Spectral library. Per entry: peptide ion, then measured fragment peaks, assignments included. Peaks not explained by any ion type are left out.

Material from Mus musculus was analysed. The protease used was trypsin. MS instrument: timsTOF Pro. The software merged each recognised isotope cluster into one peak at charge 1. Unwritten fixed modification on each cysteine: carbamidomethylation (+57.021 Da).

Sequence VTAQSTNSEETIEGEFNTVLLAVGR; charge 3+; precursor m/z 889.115
m/z 313.198 (I=222) y3-H2O
m/z 314.182 (I=189) y3-NH3
m/z 400.220 (I=182) b4
m/z 402.243 (I=325) y4
m/z 429.198 (I=225) int(IEGE)
m/z 515.327 (I=1000) y5
m/z 588.302 (I=237) b6
m/z 628.412 (I=845) y6
m/z 702.342 (I=199) b7
m/z 727.468 (I=280) y7
m/z 789.375 (I=192) b8
m/z 828.535 (I=396) y8
m/z 918.425 (I=192) b9
m/z 942.568 (I=749) y9
m/z 1047.477 (I=372) b10
m/z 1089.650 (I=258) y10
m/z 1148.521 (I=491) b11
m/z 1275.720 (I=349) y12
Posterior probability: 99%